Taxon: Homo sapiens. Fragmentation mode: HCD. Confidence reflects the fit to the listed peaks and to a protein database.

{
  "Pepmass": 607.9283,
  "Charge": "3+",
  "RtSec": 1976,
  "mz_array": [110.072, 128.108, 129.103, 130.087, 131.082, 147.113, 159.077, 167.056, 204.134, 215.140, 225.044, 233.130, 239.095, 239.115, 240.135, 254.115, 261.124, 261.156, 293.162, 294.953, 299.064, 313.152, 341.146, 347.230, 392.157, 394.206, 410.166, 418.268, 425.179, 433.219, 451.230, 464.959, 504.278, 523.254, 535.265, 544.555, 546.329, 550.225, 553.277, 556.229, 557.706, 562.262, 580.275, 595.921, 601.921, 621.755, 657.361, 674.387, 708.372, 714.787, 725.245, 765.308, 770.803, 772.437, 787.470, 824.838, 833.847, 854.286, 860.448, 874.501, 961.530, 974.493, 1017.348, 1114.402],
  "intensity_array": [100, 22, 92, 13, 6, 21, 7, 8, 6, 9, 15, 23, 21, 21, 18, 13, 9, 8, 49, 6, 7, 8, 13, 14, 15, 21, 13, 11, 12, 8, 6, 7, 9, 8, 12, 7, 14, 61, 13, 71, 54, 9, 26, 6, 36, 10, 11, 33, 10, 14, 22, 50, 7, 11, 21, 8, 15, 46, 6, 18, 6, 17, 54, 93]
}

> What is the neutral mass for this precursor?
The value is 1820.763 Da, the product of (m/z − 1.00728) and 3.

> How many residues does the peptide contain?
Number of residues: 14.

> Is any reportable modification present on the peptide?
Yes, this peptide has acetylation on the N-terminus, carbamidomethylation on C10 and carbamidomethylation on C13.

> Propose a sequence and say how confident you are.
#1 (+42.01)-IHTGEKPYEC(+57.02)KEC(+57.02)E, probable

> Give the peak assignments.
y5 at 725.245, y6 +E at 854.286, y7 +Y at 1017.348, y8 +P at 1114.402, y8++ at 557.706, y9++ +K at 621.755, y11++ +GE at 714.787, y12++ +T at 765.308, y13++ +H at 833.847, y13+++ at 556.229, b2 +(+42.01)-IH at 293.162, b3 +T at 394.206, b4 +G at 451.230, b5 +E at 580.275, b6 +K at 708.372, y13-H2O++ at 824.838, b4-H2O at 433.219, b5-H2O at 562.262, a1 at 128.108, parent-H2O+++ at 601.921, TG-CO internal at 131.082, TG internal at 159.077, PY internal at 261.124, Imm-H at 110.072